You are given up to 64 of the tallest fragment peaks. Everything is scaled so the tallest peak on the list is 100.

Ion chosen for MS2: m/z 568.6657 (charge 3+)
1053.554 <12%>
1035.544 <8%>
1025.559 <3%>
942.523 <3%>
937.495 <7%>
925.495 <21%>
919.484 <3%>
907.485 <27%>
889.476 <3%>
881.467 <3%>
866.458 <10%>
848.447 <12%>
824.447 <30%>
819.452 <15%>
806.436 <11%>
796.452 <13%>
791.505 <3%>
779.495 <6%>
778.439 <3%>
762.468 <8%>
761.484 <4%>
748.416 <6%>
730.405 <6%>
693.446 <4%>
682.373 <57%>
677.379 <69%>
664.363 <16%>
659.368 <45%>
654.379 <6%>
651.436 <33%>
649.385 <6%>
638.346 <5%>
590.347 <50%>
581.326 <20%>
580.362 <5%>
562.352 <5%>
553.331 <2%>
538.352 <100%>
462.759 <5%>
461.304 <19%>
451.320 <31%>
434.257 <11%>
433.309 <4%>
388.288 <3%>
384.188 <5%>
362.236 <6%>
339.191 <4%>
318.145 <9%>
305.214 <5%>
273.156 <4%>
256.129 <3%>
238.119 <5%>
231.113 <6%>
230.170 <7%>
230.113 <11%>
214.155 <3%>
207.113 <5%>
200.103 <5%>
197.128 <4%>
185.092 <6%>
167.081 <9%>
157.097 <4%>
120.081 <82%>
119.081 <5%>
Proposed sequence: [TMTpro]-GVESFTQISK[TMTpro]
Estimated probability: 99%
Calculated mass: 1702.9751 Da
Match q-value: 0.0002
Order taken from the database: none
Marked peaks: 120.081 is F immonium, 230.113 is int(TQ), 305.214 is tag ion, 362.236 is b1, 433.309 is a2, 451.320 is y1, 461.304 is b2, 538.352 is y2, 562.352 is a3, 590.347 is b3, 649.385 is a4, 651.436 is y3, 659.368 is b4-18, 677.379 is b4, 761.484 is y4-18, 762.468 is y4-17, 779.495 is y4, 796.452 is a5, 806.436 is b5-18, 824.447 is b5, 907.485 is b6-18, 925.495 is b6, 1025.559 is a7, 1035.544 is b7-18, 1053.554 is b7

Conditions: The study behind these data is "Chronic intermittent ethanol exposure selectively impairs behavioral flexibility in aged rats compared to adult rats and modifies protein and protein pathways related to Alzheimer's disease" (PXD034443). Source species: Rattus norvegicus. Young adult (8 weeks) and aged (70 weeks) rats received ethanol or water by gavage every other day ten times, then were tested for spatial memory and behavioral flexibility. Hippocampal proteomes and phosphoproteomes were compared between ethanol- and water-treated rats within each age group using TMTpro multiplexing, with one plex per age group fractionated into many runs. Conditions of this sample: material: hippocampus; time: young adult (8 weeks old at start); tmt mix: ethanol gavage and water gavage rats; fraction: 7. Peptides were generated by digestion with trypsin. Run on Q Exactive HF.